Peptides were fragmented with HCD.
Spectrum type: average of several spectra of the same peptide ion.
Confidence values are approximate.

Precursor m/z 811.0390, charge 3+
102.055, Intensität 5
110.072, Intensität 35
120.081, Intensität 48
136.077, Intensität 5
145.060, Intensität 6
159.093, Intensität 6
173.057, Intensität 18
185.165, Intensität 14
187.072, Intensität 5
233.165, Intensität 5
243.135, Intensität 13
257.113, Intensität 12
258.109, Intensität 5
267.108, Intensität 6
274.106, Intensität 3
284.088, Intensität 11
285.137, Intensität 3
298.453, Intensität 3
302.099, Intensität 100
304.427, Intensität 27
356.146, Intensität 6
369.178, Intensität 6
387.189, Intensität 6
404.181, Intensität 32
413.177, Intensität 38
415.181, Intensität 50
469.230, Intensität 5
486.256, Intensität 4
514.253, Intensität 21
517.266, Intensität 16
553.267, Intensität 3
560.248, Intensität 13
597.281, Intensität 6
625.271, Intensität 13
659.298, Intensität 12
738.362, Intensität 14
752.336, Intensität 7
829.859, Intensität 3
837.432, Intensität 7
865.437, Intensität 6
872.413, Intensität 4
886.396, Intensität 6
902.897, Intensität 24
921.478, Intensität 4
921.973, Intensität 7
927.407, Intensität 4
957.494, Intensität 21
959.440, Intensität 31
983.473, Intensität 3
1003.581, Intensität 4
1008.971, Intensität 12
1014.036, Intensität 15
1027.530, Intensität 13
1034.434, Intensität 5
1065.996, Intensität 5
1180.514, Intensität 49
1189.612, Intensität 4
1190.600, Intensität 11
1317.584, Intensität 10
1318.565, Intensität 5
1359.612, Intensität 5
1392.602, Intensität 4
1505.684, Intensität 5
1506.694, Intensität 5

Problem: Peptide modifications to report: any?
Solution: Yes, it bears carbamidomethylation on C13.

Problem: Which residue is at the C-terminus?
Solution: Glutamine (Q)

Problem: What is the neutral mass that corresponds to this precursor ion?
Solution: It comes to 2430.095 Da, via (m/z − 1.00728) × 3.

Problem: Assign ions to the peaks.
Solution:
102.055 immonium E
110.072 immonium H
120.081 immonium F
136.077 immonium Y
145.060 a2
159.093 immonium W
173.057 b2
187.072 int. GE
243.135 int. EL
258.109 y2-H2O
267.108 int. HE
274.106 a3
284.088 b3-H2O
285.137 int. FH
302.099 b3
387.189 a4
413.177 y3
415.181 b4
486.256 a5
514.253 b5
560.248 y4
752.336 y12^2
902.897 y14^2
959.440 y15^2
1008.971 y16^2
1180.514 y9
1317.584 y10

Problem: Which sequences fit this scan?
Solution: DGELVIWDSVHPC[+57.0215]YTVFHEQ
Estimated probability: 99%
Also possible: -

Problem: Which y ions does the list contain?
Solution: y3, y4, y9, y10, y12, y14, y15 and y16.

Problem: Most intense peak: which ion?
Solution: The ion b3 gives the peak at m/z 302.099; it corresponds to the first 3 residues (DGE), charge 1+.

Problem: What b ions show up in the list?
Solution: b2, b3, b4 and b5.